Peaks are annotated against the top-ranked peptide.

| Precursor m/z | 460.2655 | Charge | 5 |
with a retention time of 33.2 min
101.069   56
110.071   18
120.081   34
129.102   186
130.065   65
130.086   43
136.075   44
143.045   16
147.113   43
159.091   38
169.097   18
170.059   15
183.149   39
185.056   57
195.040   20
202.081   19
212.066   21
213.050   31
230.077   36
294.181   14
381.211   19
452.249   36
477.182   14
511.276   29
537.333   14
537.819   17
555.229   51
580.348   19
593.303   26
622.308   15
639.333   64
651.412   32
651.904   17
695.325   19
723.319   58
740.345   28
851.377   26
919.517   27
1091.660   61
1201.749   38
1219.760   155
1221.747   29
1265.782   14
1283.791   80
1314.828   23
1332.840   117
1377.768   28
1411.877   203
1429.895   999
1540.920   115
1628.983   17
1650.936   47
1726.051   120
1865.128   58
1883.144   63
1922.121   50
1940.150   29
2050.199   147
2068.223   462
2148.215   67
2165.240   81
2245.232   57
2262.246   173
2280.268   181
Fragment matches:
m/z 101.069: imm(Q)
m/z 120.081: imm(F)
m/z 129.102: y1-H2O
m/z 130.086: y1-NH3
m/z 147.113: y1
m/z 159.091: imm(W)
m/z 169.097: int(PA)
m/z 202.081: a2
m/z 212.066: b2-H2O
m/z 213.050: b2-NH3
m/z 230.077: b2
m/z 294.181: y2
m/z 381.211: y3
m/z 452.249: y4
m/z 511.276: int(WRPA)
m/z 537.333: y9-H2O^2
m/z 537.819: y9-NH3^2
m/z 555.229: b4-NH3
m/z 580.348: y5
m/z 723.319: b6-NH3
m/z 740.345: b6
m/z 851.377: b7-NH3
m/z 1091.660: y9
m/z 1201.749: y10-H2O
m/z 1219.760: y10
m/z 1314.828: y11-H2O
m/z 1332.840: y11
m/z 1411.877: y12-H2O
m/z 1429.895: y12
m/z 1540.920: y13-NH3
m/z 1628.983: y14
m/z 1726.051: y15
m/z 1865.128: y16-NH3
m/z 2050.199: y17-H2O
m/z 2068.223: y17
m/z 2165.240: y18-NH3
Proposed peptide: DNWRPAQPLKNRKIKASFK (0.99)
PTMs: none
Elemental formula: C104H169N33O26
Monoisotopic mass: 2296.2917 Da
Share of listed intensity explained: 72%
Bonds covered: 13 of 18
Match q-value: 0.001
From protein: Carbonic anhydrase 2 (Ca2, P00920)
Location: 242-260
Organism: Mus musculus

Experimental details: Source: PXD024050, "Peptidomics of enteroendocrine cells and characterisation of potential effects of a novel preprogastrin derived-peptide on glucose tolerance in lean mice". Species sampled: Mus musculus. Digestion protocol: none (no protease). The data come from Q Exactive.